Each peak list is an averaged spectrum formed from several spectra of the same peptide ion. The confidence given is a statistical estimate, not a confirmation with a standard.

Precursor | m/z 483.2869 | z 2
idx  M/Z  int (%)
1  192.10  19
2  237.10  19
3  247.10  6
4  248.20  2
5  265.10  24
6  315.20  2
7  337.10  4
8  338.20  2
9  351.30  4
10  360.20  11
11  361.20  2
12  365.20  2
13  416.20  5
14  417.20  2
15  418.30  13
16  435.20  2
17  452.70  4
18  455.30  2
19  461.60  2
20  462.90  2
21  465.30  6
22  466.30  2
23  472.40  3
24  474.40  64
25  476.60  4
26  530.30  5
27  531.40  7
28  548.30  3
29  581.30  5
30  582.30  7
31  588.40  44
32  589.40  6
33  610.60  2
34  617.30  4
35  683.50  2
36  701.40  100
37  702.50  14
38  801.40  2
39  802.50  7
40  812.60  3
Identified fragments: 248.20: y2, 418.30: y4, 531.40: y5, 588.40: y6, 701.40: y7, 351.30: y7 2+, 802.50: y8, 265.10: b2, 435.20: b4, 548.30: b5, 683.50: y7-H2O, 247.10: b2-H2O, 360.20: b3-H2O, 530.30: b5-H2O, 801.40: b8-H2O, 237.10: a2, 474.40: p-H2O 2+, 589.40: y6 M+1, 702.50: y7 M+1
Leading candidate: YTIGLGLTK, probability 0.99
Modified residues: none
Molecular formula: C45H76N10O13
Source protein: Hydroxymethylglutaryl-CoA synthase (hcs1, P54874)
Location: 38-46
Order not fixed by the main ion series: G6-L7, T8-K9

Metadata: The sample analysed here came from Schizosaccharomyces pombe. Peptides were fragmented with CID. MS2 resolution: low (0.5 m/z tolerance).